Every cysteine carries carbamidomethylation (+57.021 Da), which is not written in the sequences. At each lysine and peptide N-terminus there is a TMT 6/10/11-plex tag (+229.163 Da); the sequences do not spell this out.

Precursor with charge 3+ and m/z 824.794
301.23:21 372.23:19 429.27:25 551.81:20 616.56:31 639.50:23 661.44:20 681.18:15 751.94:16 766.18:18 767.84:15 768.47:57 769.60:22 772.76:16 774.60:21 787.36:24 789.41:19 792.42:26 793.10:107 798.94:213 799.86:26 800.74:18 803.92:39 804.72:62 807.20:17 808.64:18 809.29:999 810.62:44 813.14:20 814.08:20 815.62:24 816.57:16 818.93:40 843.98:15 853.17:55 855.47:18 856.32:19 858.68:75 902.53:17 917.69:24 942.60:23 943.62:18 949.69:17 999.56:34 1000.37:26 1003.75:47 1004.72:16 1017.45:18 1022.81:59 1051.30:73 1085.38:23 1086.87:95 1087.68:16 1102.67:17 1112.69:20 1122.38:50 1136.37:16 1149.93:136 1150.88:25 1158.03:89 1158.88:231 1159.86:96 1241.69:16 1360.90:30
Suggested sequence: AAGPLESSGIEEVTQLKER (99%)
Elemental formula: C101[13C]8H184N26[15N]2O36
Calculated mass: 2471.3637 Da
Matched intensity: 54%
Cleavages seen: 14 of 18
From protein: Ribosome-binding protein 1 (Rrbp1, F1M853)
Location: 1377-1395
Protein's organism: Rattus norvegicus
Order not shown by the fragments: P4-L5, E12-V13, T14-Q15, L16-K17
Labelled peaks: 774.60 -> y4, 1003.75 -> y6, 616.56 -> y8²⁺, 1360.90 -> y9, 809.29 -> y12²⁺, 853.17 -> y13²⁺, 917.69 -> y14²⁺, 1022.81 -> y16²⁺, 1051.30 -> y17²⁺, 1086.87 -> y18²⁺, 301.23 -> b1, 429.27 -> b3, 639.50 -> b5, 768.47 -> b6, 942.60 -> b8, 999.56 -> b9, 1085.38 -> b17²⁺, 1149.93 -> b18²⁺, 818.93 -> prec-H2O³⁺, 769.60 -> b6 iso1, 1000.37 -> b9 iso1, 1004.72 -> y6 iso1

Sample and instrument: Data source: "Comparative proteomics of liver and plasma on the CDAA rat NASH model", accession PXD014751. The sample was prepared from Rattus norvegicus. The proteins were cleaved with trypsin. These are CID spectra acquired on Orbitrap Fusion Lumos. Low-resolution MS/MS; allow 0.5 m/z on fragment masses.